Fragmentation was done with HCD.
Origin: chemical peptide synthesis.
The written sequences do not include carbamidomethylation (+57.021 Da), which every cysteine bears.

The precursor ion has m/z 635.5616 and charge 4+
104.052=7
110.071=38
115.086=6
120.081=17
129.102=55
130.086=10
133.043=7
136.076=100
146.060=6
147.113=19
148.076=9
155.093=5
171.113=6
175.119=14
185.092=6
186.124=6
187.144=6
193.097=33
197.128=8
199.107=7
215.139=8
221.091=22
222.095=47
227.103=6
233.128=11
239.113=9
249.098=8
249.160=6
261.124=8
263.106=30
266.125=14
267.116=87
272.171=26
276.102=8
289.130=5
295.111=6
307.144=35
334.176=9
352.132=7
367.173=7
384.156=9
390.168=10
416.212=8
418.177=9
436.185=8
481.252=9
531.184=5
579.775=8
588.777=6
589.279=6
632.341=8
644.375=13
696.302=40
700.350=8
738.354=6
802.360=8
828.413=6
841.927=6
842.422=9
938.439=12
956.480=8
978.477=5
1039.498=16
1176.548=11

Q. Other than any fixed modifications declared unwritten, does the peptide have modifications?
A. Nope.

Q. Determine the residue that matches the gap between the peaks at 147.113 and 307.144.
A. Gap of 160.031 observed, consistent with residue mass 160.031 for cysteine (C) with carbamidomethylation.

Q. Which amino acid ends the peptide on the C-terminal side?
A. Lysine, symbol K.

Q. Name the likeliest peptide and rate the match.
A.
#1 MYGYLTQHQKIHTGGKPYECK	confident

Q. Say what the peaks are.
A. 136.076 Y immonium, 267.116 a2, 129.102 y1-H2O, 696.302 y5, 110.071 H immonium, 307.144 y2, 193.097 internal YG-CO, 221.091 internal YG, 147.113 y1, 1039.498 y9, 266.125 internal QH, 938.439 y8, 1176.548 y10, 233.128 internal PY-CO, 390.168 internal PYE, 130.086 y1-NH3, 842.422 y14²⁺+i, 239.113 internal HT, 418.177 y3-H2O, 334.176 internal GYL, 384.156 internal YGY, 215.139 internal LT, 261.124 internal PY, 579.775 y10-H2O²⁺, 436.185 y3, 197.128 internal LT-H2O, 956.480 y16²⁺, 104.052 M immonium, 352.132 b3, 367.173 internal TQH, 133.043 C(cam) immonium, 589.279 y10²⁺+i, 186.124 internal GK, 295.111 b2, 588.777 y10²⁺, 841.927 y14²⁺, 187.144 internal LT-CO